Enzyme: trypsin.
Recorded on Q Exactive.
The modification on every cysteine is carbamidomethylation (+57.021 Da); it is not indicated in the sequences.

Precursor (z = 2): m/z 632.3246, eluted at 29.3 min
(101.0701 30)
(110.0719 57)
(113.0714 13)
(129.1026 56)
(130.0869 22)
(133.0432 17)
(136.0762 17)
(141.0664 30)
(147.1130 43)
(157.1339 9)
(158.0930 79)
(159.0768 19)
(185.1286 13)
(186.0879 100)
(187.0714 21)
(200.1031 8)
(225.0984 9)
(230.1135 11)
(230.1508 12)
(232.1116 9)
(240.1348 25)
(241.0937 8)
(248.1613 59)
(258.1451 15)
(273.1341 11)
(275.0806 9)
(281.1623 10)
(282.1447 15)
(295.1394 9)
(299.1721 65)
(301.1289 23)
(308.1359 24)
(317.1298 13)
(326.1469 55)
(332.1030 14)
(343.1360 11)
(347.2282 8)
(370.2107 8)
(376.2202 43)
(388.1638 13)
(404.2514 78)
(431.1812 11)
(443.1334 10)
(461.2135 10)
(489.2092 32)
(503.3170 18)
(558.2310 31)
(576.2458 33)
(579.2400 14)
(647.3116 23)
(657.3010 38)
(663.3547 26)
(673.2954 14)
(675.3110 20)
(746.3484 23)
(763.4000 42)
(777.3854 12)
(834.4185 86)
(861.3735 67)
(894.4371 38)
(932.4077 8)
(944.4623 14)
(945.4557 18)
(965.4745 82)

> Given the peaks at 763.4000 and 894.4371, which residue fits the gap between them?
With a residue mass of 131.0405, methionine (M) matches the gap of 131.0371.

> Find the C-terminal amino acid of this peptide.
Lysine, i.e. K.

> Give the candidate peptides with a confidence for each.
* NAIAMSNSVTQK (near certain)

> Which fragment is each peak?
  101.0701 imm. Q
  129.1026 y1-H2O
  130.0869 y1-NH3
  147.1130 y1
  158.0930 a2
  186.0879 b2
  258.1451 y2-NH3
  281.1623 b3-H2O
  282.1447 b3-NH3
  299.1721 b3
  370.2107 b4
  376.2202 y3
  763.4000 y7
  894.4371 y8
  965.4745 y9

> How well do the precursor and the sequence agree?
The error is +4.6 ppm, given a calculated m/z of 632.3217.

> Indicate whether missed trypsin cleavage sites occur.
Zero.

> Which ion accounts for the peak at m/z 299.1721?
That peak, m/z 299.1721, is b3: the first 3 residues (NAI), charge 1+.